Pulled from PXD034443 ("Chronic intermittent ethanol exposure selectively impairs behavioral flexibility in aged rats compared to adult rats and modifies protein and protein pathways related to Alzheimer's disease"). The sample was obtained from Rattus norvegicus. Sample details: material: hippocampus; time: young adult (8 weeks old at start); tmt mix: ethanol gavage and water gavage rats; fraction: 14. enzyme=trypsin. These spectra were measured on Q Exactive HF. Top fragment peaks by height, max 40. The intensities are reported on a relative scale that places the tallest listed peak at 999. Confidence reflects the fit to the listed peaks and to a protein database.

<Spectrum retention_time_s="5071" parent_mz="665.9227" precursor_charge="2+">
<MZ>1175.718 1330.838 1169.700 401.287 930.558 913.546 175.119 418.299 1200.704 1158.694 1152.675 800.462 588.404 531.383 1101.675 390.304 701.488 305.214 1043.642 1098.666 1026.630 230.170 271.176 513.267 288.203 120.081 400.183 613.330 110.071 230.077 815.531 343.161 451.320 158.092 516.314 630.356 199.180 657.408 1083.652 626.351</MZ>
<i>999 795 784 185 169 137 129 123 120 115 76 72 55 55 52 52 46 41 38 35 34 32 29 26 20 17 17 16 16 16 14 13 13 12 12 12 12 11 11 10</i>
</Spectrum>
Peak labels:
- 1330.84: precursor+
- 401.29: y(3)+
- 930.56: b(6)+
- 913.55: y(8)+
- 175.12: y(1)+
- 418.30: b(1)+
- 800.46: y(7)+
- 588.40: b(3)+
- 531.38: b(2)+
- 390.30: a(1)+
- 701.49: b(4)+
- 305.21: whole tag
- 1043.64: b(7)+
- 271.18: y(2)-NH3+
- 288.20: y(2)+
- 400.18: internal GIND
- 613.33: y(5)-NH3+
- 815.53: b(5)+
- 343.16: internal IND
- 158.09: y(1)-NH3+
- 516.31: y(4)+
- 630.36: y(5)+
- 657.41: precursor-NH3++
Matches: {"(+304.21)-IIGINDIIR": "99%"}
Elemental formula: C54[13C]7H108N14[15N]2O16
Mass error: +0.3 ppm
Intensity explained: 46%
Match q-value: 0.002
From protein: Mitogen-activated protein kinase 1 (Mapk1, P63086)
Organism: Rattus norvegicus
Peptide ends: one end was not made by the enzyme
Residues whose order the peaks leave open: none